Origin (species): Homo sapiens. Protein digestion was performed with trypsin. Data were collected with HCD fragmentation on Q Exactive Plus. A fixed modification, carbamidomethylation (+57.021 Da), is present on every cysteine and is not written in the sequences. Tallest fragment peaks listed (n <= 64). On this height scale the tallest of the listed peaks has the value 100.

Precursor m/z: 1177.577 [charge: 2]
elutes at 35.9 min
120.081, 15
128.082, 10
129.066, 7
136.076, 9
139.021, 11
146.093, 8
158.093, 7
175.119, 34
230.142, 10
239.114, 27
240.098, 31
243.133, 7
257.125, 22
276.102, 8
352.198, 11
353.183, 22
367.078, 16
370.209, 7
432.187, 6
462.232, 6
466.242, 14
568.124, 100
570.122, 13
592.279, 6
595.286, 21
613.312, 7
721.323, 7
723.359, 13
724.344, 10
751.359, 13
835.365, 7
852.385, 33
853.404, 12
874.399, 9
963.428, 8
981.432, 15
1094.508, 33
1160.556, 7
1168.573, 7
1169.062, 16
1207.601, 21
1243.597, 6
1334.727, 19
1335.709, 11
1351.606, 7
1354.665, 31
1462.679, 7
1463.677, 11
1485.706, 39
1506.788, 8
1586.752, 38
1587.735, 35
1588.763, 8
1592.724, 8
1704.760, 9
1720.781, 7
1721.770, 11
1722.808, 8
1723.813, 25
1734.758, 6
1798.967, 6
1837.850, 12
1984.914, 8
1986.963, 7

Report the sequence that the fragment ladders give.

From precursor m/z 1177.577 and charge 2+, the neutral mass comes to 2353.139 Da.

y series | from C-terminus | start H2O + H+ (19.018):
y1 175.119: +156.101 = R
y3 466.242: +291.123 = a gap consistent with Q + Y
y4 595.286: +129.044 = E
y6 852.385: +257.099 = a gap consistent with A + W, or C(+57.02) + P, or E + Q
y7 981.432: +129.047 = E
y8 1094.508: +113.076 = L/I
y9 1207.601: +113.093 = L/I
y10 1354.665: +147.064 = F
y11 1485.706: +131.041 = M
y12 1586.752: +101.046 = T
y13 1723.813: +137.061 = H
y14 1837.850: +114.037 = N
y15 1984.914: +147.064 = F
From the last y ion up to MH+: 369.23 = unidentified residues

For the b series, read from the N-terminus and start from a proton (1.007):
b2 257.125: +256.118 = possibly Q + Q
b3 370.209: +113.084 = L/I

Result: <256.118>LFNHTMFLLE<257.099>E<291.123>R, incomplete where a mass is shown. Mass does not tell L from I, so L stands for either.

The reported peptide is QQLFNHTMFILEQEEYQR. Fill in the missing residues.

256.118: QQ, 256.117 by calculation
257.099: QE, 257.101 by calculation
291.123: YQ, 291.122 by calculation
Whole peptide: calculated 2353.116 Da, measured 2353.139.

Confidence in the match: 0.90
Interpreted peaks: imm(F) (120.08), imm(Y) (136.08), y1-NH3 (158.09), y1 (175.12), b2-H2O (239.11), b2-NH3 (240.10), int. LE (243.13), b2 (257.13), b3-H2O (352.20), b3-NH3 (353.18), b3 (370.21), y3 (466.24), y4 (595.29), b5-H2O (613.31), b6-NH3 (751.36), y6-NH3 (835.37), y6 (852.39), y13-H2O++ (853.40), y7 (981.43), y8 (1094.51), prec-NH3++ (1169.06), y9 (1207.60), b10-NH3 (1243.60), y10 (1354.67), y11 (1485.71), y12 (1586.75), y13 (1723.81), y14 (1837.85), y15 (1984.91)